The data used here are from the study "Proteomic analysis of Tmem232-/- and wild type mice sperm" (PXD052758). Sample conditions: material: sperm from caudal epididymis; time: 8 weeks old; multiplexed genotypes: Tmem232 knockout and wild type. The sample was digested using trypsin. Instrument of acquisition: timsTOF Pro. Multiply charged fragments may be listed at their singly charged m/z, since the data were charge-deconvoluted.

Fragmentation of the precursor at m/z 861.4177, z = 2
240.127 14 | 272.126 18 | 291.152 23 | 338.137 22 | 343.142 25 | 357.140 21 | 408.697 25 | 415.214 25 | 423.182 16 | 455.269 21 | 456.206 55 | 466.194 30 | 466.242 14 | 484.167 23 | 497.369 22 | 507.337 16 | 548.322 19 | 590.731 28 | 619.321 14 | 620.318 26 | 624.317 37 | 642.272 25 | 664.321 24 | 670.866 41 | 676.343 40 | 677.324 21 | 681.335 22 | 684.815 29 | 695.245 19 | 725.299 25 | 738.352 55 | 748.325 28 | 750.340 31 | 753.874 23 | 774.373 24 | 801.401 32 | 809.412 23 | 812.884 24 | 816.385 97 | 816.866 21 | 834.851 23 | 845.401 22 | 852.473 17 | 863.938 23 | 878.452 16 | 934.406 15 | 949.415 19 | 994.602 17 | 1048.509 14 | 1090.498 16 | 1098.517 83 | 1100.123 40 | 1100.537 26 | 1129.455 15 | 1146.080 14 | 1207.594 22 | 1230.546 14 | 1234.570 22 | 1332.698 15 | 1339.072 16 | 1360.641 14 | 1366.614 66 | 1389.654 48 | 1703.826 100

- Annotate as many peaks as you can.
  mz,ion
816.385,y7
1098.517,y11
1366.614,y13 +HM
748.325,y14^2 +E
624.317,b5
681.335,b6 +G
738.352,b7 +G
1100.537,b11
1389.654,b14 +DSS
343.142,internal MGGP

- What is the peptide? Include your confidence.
  1. LLEHMGGPAPPDSSWK (99%)

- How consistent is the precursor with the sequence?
  A theoretical m/z of 861.4194 puts the error at -2.0 ppm.

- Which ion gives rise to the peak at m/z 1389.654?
  The annotation at m/z 1389.654 is b14, which stands for the first 14 residues (LLEHMGGPAPPDSS), charge 1+.

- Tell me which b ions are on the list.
  b5, b6, b7, b11 and b14.